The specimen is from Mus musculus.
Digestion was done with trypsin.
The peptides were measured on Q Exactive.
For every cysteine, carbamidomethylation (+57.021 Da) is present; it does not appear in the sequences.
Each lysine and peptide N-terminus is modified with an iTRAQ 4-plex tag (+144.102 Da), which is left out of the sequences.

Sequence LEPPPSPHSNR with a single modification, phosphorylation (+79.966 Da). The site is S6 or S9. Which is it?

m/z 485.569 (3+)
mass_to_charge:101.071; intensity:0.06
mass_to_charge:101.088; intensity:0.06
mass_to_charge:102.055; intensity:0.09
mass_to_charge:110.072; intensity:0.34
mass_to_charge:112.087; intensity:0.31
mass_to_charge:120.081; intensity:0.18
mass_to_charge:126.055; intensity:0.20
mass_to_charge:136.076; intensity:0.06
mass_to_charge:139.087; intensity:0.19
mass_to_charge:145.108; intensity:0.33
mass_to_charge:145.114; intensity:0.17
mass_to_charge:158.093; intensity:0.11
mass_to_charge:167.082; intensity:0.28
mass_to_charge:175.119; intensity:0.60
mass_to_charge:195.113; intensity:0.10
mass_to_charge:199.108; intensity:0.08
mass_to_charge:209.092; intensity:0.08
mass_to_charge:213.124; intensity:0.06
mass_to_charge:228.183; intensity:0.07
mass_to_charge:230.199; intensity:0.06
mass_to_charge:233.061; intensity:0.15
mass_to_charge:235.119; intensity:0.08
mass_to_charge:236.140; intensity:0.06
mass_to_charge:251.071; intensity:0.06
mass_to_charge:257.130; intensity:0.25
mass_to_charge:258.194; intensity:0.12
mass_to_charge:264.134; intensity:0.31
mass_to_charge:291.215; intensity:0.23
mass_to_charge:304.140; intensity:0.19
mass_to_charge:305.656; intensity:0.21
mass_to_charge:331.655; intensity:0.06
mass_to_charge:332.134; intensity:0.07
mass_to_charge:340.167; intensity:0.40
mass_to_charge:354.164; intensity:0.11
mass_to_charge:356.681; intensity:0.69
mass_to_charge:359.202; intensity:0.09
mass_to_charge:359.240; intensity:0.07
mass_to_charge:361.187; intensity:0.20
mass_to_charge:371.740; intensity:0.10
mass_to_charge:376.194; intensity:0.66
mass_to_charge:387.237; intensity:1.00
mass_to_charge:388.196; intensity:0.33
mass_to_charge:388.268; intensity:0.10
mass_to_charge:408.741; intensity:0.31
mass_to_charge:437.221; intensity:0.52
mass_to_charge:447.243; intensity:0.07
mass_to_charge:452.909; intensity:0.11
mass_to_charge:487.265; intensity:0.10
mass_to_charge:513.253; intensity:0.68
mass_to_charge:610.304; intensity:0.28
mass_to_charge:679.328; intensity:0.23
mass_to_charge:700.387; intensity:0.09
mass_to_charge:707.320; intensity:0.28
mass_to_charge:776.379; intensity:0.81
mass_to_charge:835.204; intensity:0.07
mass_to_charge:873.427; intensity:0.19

Placement on S6 fits y3 at 376.194, y4 at 513.253 and y5 at 610.304; placement on S9 does not. Modification site S6, peptide LEPPPS(+79.97)PHSNR.

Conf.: secure
Peak annotations:
102.055 → Imm-E
110.072 → Imm-H
112.087 → Imm-R-NH3
145.108 → cleaved tag
158.093 → y1-NH3
175.119 → y1
195.113 → internal PP
230.199 → a1
235.119 → internal PH
257.130 → y4++
258.194 → b1
305.656 → y5++
340.167 → y6-H3PO4++
359.240 → a2
376.194 → y3
387.237 → b2
437.221 → y8-H3PO4++
452.909 → precursor-H3PO4+++
513.253 → y4
610.304 → y5
679.328 → y6-H3PO4
776.379 → y7-H3PO4
873.427 → y8-H3PO4